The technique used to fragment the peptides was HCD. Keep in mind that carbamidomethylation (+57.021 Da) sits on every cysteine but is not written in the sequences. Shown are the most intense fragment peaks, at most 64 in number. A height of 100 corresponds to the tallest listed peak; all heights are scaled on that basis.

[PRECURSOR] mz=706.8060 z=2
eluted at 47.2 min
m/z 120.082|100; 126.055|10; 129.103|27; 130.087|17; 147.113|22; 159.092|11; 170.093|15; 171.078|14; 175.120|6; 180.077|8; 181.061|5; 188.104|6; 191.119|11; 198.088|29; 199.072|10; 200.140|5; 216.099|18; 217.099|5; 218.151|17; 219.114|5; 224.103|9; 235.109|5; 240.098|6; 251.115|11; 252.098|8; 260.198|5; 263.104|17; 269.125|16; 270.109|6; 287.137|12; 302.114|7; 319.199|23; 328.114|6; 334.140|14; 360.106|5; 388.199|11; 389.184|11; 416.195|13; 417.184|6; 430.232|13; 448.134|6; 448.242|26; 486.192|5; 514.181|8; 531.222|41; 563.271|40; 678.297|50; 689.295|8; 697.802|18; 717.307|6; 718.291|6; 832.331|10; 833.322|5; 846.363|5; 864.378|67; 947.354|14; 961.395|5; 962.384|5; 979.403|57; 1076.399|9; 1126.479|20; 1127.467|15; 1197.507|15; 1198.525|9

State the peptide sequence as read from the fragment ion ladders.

Since the precursor at m/z 706.8060 has charge 2+, its neutral mass is 1411.597 Da.

y ions: C-terminus first, starting mass water plus a proton (19.018):
y1 147.113: +128.095 = K
y2 218.151: +71.038 = A
y3 319.199: +101.048 = T
y4 448.242: +129.043 = E
y5 563.271: +115.029 = D
y6 678.297: +115.026 = D
y7 864.378: +186.081 = W
y8 979.403: +115.025 = D
y9 1126.479: +147.076 = F
y10 1197.507: +71.028 = A
Taking the last y ion from MH+ leaves 215.10 = possibly N + T, or Q + S (order not shown)

Beginning at a proton (1.007), read the b ions from the N-terminus:
b2 216.099: +215.092 = possibly N + T, or Q + S (order not shown)
b3 287.137: +71.038 = A

Together the steps give [215.092]AFDWDDETAK, with each open stretch written as its mass.

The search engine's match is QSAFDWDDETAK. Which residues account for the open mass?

QS weighs 215.091, for the gap of 215.092.
Its calculated mass is 1411.589 Da, and the precursor gives 1411.597.

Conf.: 99%
Peak annotations: immonium F 120.082, y1-H2O+ 129.103, y1-NH3+ 130.087, y1+ 147.113, immonium W 159.092, a2+ 188.104, internal AF-CO 191.119, b2-H2O+ 198.088, b2-NH3+ 199.072, y2-H2O+ 200.140, b2+ 216.099, y2+ 218.151, internal AF 219.114, internal FD-CO 235.109, internal FD 263.104, b3-H2O+ 269.125, b3-NH3+ 270.109, b3+ 287.137, internal DW 302.114, y3+ 319.199, internal AFD 334.140, internal DDE 360.106, b4-H2O+ 416.195, y4-H2O+ 430.232, y4+ 448.242, b5-H2O+ 531.222, y5+ 563.271, y6+ 678.297, precursor-H2O++ 697.802, b6-H2O+ 717.307, b6-NH3+ 718.291, b7-H2O+ 832.331, b7-NH3+ 833.322, y7-H2O+ 846.363, y7+ 864.378, b8-H2O+ 947.354, y8-H2O+ 961.395, y8-NH3+ 962.384, y8+ 979.403, b9-H2O+ 1076.399, y9+ 1126.479, y10+ 1197.507